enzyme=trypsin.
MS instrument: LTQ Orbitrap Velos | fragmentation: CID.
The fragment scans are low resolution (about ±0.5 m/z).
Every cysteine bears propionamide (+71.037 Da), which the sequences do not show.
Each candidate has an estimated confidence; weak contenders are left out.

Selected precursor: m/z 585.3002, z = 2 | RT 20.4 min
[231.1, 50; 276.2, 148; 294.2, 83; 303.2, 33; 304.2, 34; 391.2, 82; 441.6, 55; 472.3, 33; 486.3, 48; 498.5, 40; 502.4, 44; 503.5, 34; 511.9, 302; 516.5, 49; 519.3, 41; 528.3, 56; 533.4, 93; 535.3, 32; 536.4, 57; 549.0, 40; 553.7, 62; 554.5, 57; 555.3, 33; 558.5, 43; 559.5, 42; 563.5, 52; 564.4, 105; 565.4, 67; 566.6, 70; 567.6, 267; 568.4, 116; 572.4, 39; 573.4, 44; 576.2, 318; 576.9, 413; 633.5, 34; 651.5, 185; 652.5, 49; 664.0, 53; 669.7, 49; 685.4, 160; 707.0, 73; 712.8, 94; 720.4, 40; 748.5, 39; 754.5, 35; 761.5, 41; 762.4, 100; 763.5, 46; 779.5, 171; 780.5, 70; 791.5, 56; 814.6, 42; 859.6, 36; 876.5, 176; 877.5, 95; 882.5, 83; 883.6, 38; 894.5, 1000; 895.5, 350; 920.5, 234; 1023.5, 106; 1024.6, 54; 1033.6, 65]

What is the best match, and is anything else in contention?
FKDQSGNVFK [99%]

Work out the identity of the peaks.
[(294.2, "y2"), (564.4, "y5"), (651.5, "y6"), (779.5, "y7"), (894.5, "y8"), (511.9, "y9++"), (276.2, "b2"), (391.2, "b3"), (519.3, "b4"), (876.5, "b8"), (1023.5, "b9"), (633.5, "y6-H2O"), (761.5, "y7-H2O"), (762.4, "y7-NH3"), (502.4, "b4-NH3"), (576.2, "precursor-H2O++"), (652.5, "y6 13C"), (763.5, "y7-NH3 13C"), (780.5, "y7 13C"), (877.5, "b8 13C"), (895.5, "y8 13C"), (1024.6, "b9 13C")]

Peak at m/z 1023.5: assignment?
mz=1023.5; ion=b9; description=the first 9 residues (FKDQSGNVF), charge 1+

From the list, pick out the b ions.
b2, b3, b4, b8 and b9.

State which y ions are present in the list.
y2, y5, y6, y7, y8 and y9.

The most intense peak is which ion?
The peak at m/z 894.5 is assigned to y8, which represents the last 8 residues (DQSGNVFK), charge 1+.